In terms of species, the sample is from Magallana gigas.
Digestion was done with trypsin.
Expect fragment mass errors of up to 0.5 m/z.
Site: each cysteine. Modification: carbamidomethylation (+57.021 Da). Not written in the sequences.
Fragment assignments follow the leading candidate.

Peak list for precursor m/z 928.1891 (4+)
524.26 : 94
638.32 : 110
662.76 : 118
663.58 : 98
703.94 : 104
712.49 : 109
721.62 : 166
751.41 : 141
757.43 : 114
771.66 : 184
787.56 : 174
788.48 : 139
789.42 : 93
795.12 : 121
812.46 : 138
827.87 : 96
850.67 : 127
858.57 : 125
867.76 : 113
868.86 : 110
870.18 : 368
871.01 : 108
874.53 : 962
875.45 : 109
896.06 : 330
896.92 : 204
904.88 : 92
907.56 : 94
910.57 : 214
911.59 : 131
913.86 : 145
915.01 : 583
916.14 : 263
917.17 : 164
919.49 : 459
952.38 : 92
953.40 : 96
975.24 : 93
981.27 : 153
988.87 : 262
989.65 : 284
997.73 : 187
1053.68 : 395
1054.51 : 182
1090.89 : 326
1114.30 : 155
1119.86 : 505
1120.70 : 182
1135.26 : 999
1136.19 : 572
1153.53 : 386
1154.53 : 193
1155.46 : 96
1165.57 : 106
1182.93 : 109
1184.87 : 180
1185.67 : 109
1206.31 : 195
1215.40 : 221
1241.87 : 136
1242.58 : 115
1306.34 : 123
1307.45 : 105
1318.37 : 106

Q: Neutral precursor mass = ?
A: Subtract 1.00728 from the m/z and multiply the result by 4: 3708.727 Da.

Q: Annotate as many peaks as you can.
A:
  812.46 y6
  1153.53 y9 +PED
  1053.68 y17(2+)
  1135.26 y18(2+) +Y
  1184.87 y19(2+) +V
  1241.87 y20(2+) +N
  1306.34 y21(2+) +E
  1090.89 y27(3+)
  1119.86 y28(3+) +S
  721.62 b13(2+)
  1215.40 b21(2+)
  638.32 b6-H2O
  953.40 b9-H2O
  915.01 b16-H2O(2+)
  1165.57 b20(2+) or y29(3+)
  1154.53 y9 13C

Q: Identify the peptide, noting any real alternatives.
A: ESHSSQLSDKENVYEIQFHAVKPEDMEEYLK (very high, 99%)

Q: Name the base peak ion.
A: The peak at m/z 1135.26 is the ion y18(2+), which here means the last 18 residues (YEIQFHAVKPEDMEEYLK), charge 2+.

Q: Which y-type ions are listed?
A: y6, y9, y17, y18, y19, y20, y21, y27 and y28.

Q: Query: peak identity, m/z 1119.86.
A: That peak, m/z 1119.86, is y28(3+): the last 28 residues (SSQLSDKENVYEIQFHAVKPEDMEEYLK), charge 3+.

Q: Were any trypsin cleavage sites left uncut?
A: The sequence shows 1: after K10.